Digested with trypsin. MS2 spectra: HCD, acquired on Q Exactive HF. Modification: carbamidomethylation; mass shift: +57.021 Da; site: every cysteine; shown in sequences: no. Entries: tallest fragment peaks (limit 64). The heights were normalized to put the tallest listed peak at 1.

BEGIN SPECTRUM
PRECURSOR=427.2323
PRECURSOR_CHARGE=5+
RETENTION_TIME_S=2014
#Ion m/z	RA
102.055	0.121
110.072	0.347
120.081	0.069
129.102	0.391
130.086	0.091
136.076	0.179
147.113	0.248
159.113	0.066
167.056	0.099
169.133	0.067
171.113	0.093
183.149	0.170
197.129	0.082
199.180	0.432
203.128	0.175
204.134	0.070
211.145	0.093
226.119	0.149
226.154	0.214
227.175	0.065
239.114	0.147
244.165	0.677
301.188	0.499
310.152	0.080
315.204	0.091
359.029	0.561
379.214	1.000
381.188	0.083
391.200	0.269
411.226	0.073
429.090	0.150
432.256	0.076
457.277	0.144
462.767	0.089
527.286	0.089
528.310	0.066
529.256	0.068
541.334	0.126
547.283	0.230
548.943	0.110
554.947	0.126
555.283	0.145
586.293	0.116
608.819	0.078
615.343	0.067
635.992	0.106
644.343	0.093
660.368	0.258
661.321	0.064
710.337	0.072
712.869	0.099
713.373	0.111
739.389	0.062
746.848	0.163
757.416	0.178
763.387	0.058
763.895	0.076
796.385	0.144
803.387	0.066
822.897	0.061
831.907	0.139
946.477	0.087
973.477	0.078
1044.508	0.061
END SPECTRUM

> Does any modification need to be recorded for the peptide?
Nope.

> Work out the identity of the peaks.
147.113 y1+ +K, 244.165 y2+ +P, 315.204 y3+ +A, 462.767 y9++, 527.286 y10++ +E, 608.819 y11++ +Y, 644.343 y12++ +A, 712.869 y13++ +H, 763.387 y14++ +T, 831.907 y15++ +H, 554.947 y15+++, 635.992 y18+++ +GSV, 227.175 b2+ +LI, 129.102 y1-H2O+, 130.086 y1-NH3+, 226.154 y2-H2O+, 199.180 a2+, 226.119 int PGA, 310.152 int THA, 381.188 int GSVH, 102.055 immonium E, 110.072 immonium H, 136.076 immonium Y, 555.283 y15+++ isotope, 713.373 y13++ isotope, 763.895 y14++ isotope

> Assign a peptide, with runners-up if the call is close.
LIGSVHTHAYEERPGAVAPK, confident, 99%